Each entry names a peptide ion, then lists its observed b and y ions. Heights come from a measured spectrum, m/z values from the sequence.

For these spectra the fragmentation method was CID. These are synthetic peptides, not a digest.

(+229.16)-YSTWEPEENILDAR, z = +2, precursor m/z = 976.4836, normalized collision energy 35
pico 361.183 intens. 2 [y3]
pico 393.234 intens. 12 [b1]
pico 474.267 intens. 2 [y4]
pico 480.266 intens. 10 [b2]
pico 581.313 intens. 17 [b3]
pico 587.351 intens. 3 [y5]
pico 701.394 intens. 17 [y6]
pico 767.393 intens. 21 [b4]
pico 830.437 intens. 16 [y7]
pico 896.435 intens. 100 [b5]
pico 959.479 intens. 3 [y8]
pico 993.488 intens. 2 [b6]
pico 1056.532 intens. 95 [y9]
pico 1122.531 intens. 12 [b7]
pico 1185.575 intens. 22 [y10]
pico 1251.573 intens. 14 [b8]
pico 1365.616 intens. 6 [b9]
pico 1371.654 intens. 17 [y11]
pico 1472.702 intens. 9 [y12]
pico 1478.700 intens. 5 [b10]
pico 1559.734 intens. 18 [y13]
pico 1591.784 intens. 5 [b11]
pico 1706.811 intens. 58 [b12]
pico 1777.848 intens. 4 [b13]

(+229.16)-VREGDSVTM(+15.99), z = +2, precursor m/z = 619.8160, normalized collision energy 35
pico 267.101 intens. 16 [y2]
pico 329.239 intens. 3 [b1]
pico 336.206 intens. 1 [b4(2+)]
pico 366.169 intens. 2 [y3]
pico 393.719 intens. 100 [b5(2+)]
pico 437.235 intens. 14 [b6(2+)]
pico 453.201 intens. 8 [y4]
pico 455.700 intens. 15 [y8(2+)]
pico 485.340 intens. 6 [b2]
pico 486.769 intens. 20 [b7(2+)]
pico 537.293 intens. 55 [b8(2+)]
pico 568.228 intens. 3 [y5]
pico 614.382 intens. 2 [b3]
pico 671.404 intens. 2 [b4]
pico 754.292 intens. 1 [y7]
pico 786.431 intens. 23 [b5]
pico 873.463 intens. 3 [b6]
pico 910.393 intens. 4 [y8]
pico 972.531 intens. 18 [b7]
pico 1073.579 intens. 20 [b8]

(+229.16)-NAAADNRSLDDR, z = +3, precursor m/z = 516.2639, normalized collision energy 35
pico 175.119 intens. 7 [y1]
pico 290.146 intens. 36 [y2]
pico 344.213 intens. 1 [b1]
pico 415.250 intens. 3 [b2]
pico 438.220 intens. 45 [y7(2+)]
pico 471.751 intens. 7 [b7(2+)]
pico 486.287 intens. 6 [b3]
pico 495.734 intens. 10 [y8(2+)]
pico 557.324 intens. 1 [b4]
pico 566.771 intens. 2 [y10(2+)]
pico 571.809 intens. 2 [b9(2+)]
pico 605.289 intens. 4 [y5]
pico 629.323 intens. 100 [b10(2+)]
pico 672.351 intens. 34 [b5]
pico 686.836 intens. 17 [b11(2+)]
pico 875.433 intens. 1 [y7]

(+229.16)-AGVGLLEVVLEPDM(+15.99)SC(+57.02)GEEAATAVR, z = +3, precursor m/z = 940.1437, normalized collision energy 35
pico 274.187 intens. 1 [y2]
pico 301.207 intens. 1 [b1]
pico 345.224 intens. 7 [y3]
pico 446.272 intens. 8 [y4]
pico 457.297 intens. 2 [b3]
pico 514.319 intens. 3 [b4]
pico 517.309 intens. 6 [y5]
pico 588.346 intens. 7 [y6]
pico 627.403 intens. 11 [b5]
pico 649.279 intens. 2 [y12(2+)]
pico 706.793 intens. 1 [y13(2+)]
pico 717.389 intens. 5 [y7]
pico 740.487 intens. 7 [b6]
pico 755.319 intens. 100 [y14(2+)]
pico 819.840 intens. 20 [y15(2+)]
pico 846.432 intens. 3 [y8]
pico 869.529 intens. 20 [b7]
pico 876.382 intens. 13 [y16(2+)]
pico 903.453 intens. 8 [y9]
pico 925.917 intens. 5 [y17(2+)]
pico 968.598 intens. 18 [b8]
pico 975.451 intens. 2 [y18(2+)]
pico 1039.972 intens. 2 [y19(2+)]
pico 1063.484 intens. 4 [y10]
pico 1067.666 intens. 21 [b9]
pico 1150.516 intens. 5 [y11]
pico 1180.750 intens. 18 [b10]
pico 1181.567 intens. 11 [y22(2+)]
pico 1259.612 intens. 1 [y24(2+)]
pico 1309.793 intens. 60 [b11]
pico 1509.631 intens. 41 [y14]
pico 1638.673 intens. 8 [y15]
pico 1668.908 intens. 1 [b14]
pico 1751.757 intens. 2 [y16]

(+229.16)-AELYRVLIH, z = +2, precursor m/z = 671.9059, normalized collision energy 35
pico 269.161 intens. 10 [y2]
pico 382.245 intens. 4 [y3]
pico 400.742 intens. 3 [y6(2+)]
pico 431.753 intens. 18 [b5(2+)]
pico 481.313 intens. 29 [y4]
pico 537.829 intens. 58 [b7(2+)]
pico 594.371 intens. 71 [b8(2+)]
pico 637.414 intens. 1 [y5]
pico 800.478 intens. 2 [y6]
pico 862.498 intens. 44 [b5]
pico 961.567 intens. 12 [b6]
pico 1074.651 intens. 32 [b7]
pico 1187.735 intens. 100 [b8]

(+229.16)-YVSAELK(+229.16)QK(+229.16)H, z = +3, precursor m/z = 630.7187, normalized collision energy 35
pico 393.234 intens. 9 [b1]
pico 492.302 intens. 6 [b2]
pico 499.829 intens. 5 [y4(2+)]
pico 513.335 intens. 5 [y2]
pico 556.371 intens. 17 [y5(2+)]
pico 579.334 intens. 85 [b3]
pico 620.893 intens. 3 [y6(2+)]
pico 641.393 intens. 3 [y3]
pico 650.371 intens. 3 [b4]
pico 656.411 intens. 2 [y7(2+)]
pico 689.411 intens. 6 [b8(2+)]
pico 699.927 intens. 9 [y8(2+)]
pico 749.461 intens. 20 [y9(2+)]
pico 779.414 intens. 14 [b5]
pico 868.040 intens. 100 [b9(2+)]
pico 892.498 intens. 3 [b6]

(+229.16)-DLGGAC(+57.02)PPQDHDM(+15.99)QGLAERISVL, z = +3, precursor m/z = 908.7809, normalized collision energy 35
pico 345.197 intens. 13 [b1]
pico 394.237 intens. 6 [y7(2+)]
pico 450.779 intens. 3 [y8(2+)]
pico 458.281 intens. 7 [b2]
pico 479.290 intens. 3 [y9(2+)]
pico 515.303 intens. 10 [b3]
pico 543.319 intens. 9 [y10(2+)]
pico 572.324 intens. 9 [b4]
pico 587.388 intens. 16 [y5]
pico 616.837 intens. 3 [y11(2+)]
pico 643.361 intens. 16 [b5]
pico 674.350 intens. 10 [y12(2+)]
pico 689.325 intens. 23 [b11(2+)]
pico 716.430 intens. 17 [y6]
pico 742.880 intens. 36 [y13(2+)]
pico 746.838 intens. 54 [b12(2+)]
pico 787.467 intens. 36 [y7]
pico 800.393 intens. 11 [y14(2+)]
pico 803.392 intens. 100 [b6]
pico 820.356 intens. 51 [b13(2+)]
pico 864.423 intens. 64 [y15(2+)]
pico 884.385 intens. 49 [b14(2+)]
pico 900.445 intens. 14 [b7]
pico 912.949 intens. 7 [y16(2+)]
pico 957.573 intens. 23 [y9]
pico 961.475 intens. 69 [y17(2+)]
pico 969.438 intens. 14 [b16(2+)]
pico 997.497 intens. 4 [b8]
pico 1004.956 intens. 14 [b17(2+)]
pico 1041.491 intens. 3 [y18(2+)]
pico 1069.478 intens. 24 [b18(2+)]
pico 1077.009 intens. 4 [y19(2+)]
pico 1085.631 intens. 10 [y10]
pico 1105.520 intens. 4 [y20(2+)]
pico 1125.556 intens. 17 [b9]
pico 1134.031 intens. 4 [y21(2+)]
pico 1190.573 intens. 7 [y22(2+)]
pico 1204.070 intens. 4 [b20(2+)]
pico 1232.667 intens. 26 [y11]
pico 1240.583 intens. 27 [b10]
pico 1297.120 intens. 1 [b22(2+)]
pico 1347.694 intens. 9 [y12]
pico 1484.753 intens. 1 [y13]
pico 1492.669 intens. 3 [b12]
pico 1824.891 intens. 3 [y16]

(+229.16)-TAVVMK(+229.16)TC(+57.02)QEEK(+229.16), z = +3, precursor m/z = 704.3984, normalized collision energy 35
pico 331.218 intens. 25 [b1]
pico 376.276 intens. 67 [y1]
pico 402.255 intens. 67 [b2]
pico 501.323 intens. 42 [b3]
pico 505.318 intens. 58 [y2]
pico 544.849 intens. 58 [b6(2+)]
pico 595.373 intens. 33 [b7(2+)]
pico 600.392 intens. 58 [b4]
pico 634.361 intens. 42 [y3]
pico 675.388 intens. 58 [b8(2+)]
pico 690.881 intens. 67 [y7(2+)]
pico 731.432 intens. 25 [b5]
pico 739.417 intens. 17 [b9(2+)]
pico 756.402 intens. 83 [y8(2+)]
pico 762.419 intens. 25 [y4]
pico 803.938 intens. 75 [b10(2+)]
pico 805.936 intens. 100 [y9(2+)]
pico 855.470 intens. 83 [y10(2+)]
pico 868.460 intens. 83 [b11(2+)]
pico 890.989 intens. 100 [y11(2+)]
pico 922.450 intens. 25 [y5]
pico 1023.498 intens. 33 [y6]
pico 1088.690 intens. 8 [b6]

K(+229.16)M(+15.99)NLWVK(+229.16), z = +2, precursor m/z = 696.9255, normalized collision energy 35
pico 376.276 intens. 100 [y1]
pico 387.757 intens. 3 [y4(2+)]
pico 459.757 intens. 3 [b5(2+)]
pico 475.344 intens. 3 [y2]
pico 505.301 intens. 8 [b2]
pico 509.291 intens. 2 [b6(2+)]
pico 619.344 intens. 95 [b3]
pico 661.423 intens. 60 [y3]
pico 732.428 intens. 35 [b4]
pico 774.508 intens. 62 [y4]
pico 888.550 intens. 18 [y5]
pico 918.507 intens. 7 [b5]
pico 1017.575 intens. 59 [b6]
pico 1035.586 intens. 22 [y6]

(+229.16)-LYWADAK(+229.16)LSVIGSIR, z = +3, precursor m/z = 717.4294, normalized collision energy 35
pico 343.254 intens. 10 [b1]
pico 432.257 intens. 3 [y4]
pico 506.318 intens. 9 [b2]
pico 545.341 intens. 4 [y5]
pico 601.395 intens. 6 [y9(2+)]
pico 636.914 intens. 100 [y10(2+)]
pico 644.409 intens. 4 [y6]
pico 653.882 intens. 11 [b7(2+)]
pico 692.397 intens. 6 [b3]
pico 694.427 intens. 8 [y11(2+)]
pico 710.424 intens. 4 [b8(2+)]
pico 729.946 intens. 4 [y12(2+)]
pico 731.441 intens. 6 [y7]
pico 753.940 intens. 9 [b9(2+)]
pico 763.434 intens. 3 [b4]
pico 803.474 intens. 12 [b10(2+)]
pico 822.985 intens. 15 [y13(2+)]
pico 844.525 intens. 6 [y8]
pico 860.016 intens. 9 [b11(2+)]
pico 878.461 intens. 57 [b5]
pico 888.527 intens. 9 [b12(2+)]
pico 904.517 intens. 37 [y14(2+)]
pico 932.043 intens. 5 [b13(2+)]
pico 949.498 intens. 1 [b6]
pico 988.585 intens. 8 [b14(2+)]
pico 1272.820 intens. 1 [y10]

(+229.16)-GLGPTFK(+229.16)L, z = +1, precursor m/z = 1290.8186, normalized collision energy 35
pico 400.276 intens. 3 [b2]
pico 457.297 intens. 4 [b3]
pico 489.360 intens. 8 [y2]
pico 554.350 intens. 1 [b4]
pico 636.428 intens. 9 [y3]
pico 655.398 intens. 9 [b5]
pico 737.476 intens. 1 [y4]
pico 802.466 intens. 18 [b6]
pico 834.529 intens. 25 [y5]
pico 891.550 intens. 55 [y6]
pico 1004.634 intens. 24 [y7]
pico 1159.724 intens. 100 [b7]

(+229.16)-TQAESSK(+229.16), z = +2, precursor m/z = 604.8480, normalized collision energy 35
pico 331.218 intens. 38 [b1]
pico 340.195 intens. 1 [y4(2+)]
pico 375.713 intens. 2 [y5(2+)]
pico 376.276 intens. 25 [y1]
pico 459.276 intens. 47 [b2]
pico 463.308 intens. 34 [y2]
pico 530.314 intens. 33 [b3]
pico 550.340 intens. 100 [y3]
pico 659.356 intens. 77 [b4]
pico 679.382 intens. 44 [y4]
pico 746.388 intens. 17 [b5]
pico 750.419 intens. 60 [y5]
pico 833.420 intens. 17 [b6]
pico 878.478 intens. 45 [y6]